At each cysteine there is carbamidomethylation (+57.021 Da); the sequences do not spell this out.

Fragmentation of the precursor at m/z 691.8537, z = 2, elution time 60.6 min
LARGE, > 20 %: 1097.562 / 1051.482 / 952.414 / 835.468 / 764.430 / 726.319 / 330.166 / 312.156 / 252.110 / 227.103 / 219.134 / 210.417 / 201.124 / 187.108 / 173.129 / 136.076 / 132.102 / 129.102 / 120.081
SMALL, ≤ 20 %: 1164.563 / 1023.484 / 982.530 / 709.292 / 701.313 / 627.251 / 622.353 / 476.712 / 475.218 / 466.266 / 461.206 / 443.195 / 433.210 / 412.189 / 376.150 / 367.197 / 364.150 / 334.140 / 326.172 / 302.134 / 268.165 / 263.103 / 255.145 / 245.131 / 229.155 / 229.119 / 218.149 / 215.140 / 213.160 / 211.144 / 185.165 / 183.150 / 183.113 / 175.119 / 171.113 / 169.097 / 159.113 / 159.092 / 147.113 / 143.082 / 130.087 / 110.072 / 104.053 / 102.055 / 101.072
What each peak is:
b8 952.41
b6 726.32
y2 219.13
b9 1051.48
y2-18 201.12
Y immonium 136.08
b2 252.11
internal PE 227.10
internal DVP 312.16
y1 132.10
internal VPE 326.17
b5 627.25
internal EV 229.12
a9 1023.48
b7(2+) 412.19
internal PYDV 475.22
internal PYDVPE 701.31
internal PYD 376.15
H immonium 110.07
b10 1164.56
internal VI-28 185.17
b8(2+) 476.71
E immonium 102.06
b6-17 709.29
internal VI 213.16
Interpretation: NHPYDVPEVISL (99%)
Mods: none | Molecular formula: C63H95N15O20 | Theoretical neutral mass: 1381.6878 Da | Cleavages seen: 8 of 11 | Precursor neutral mass: 1381.693 Da | Cleavage: one end was not made by the enzyme | Order not fixed by the main ion series: N1-H2, P3-D5

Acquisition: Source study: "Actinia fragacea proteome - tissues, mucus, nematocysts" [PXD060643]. The origin of the sample is Actinia fragacea. Sample details: extract: SDT buffer protein extract, trypsin digest. Protease used: trypsin. Spectra were acquired by HCD fragmentation; the instrument was Q Exactive HF.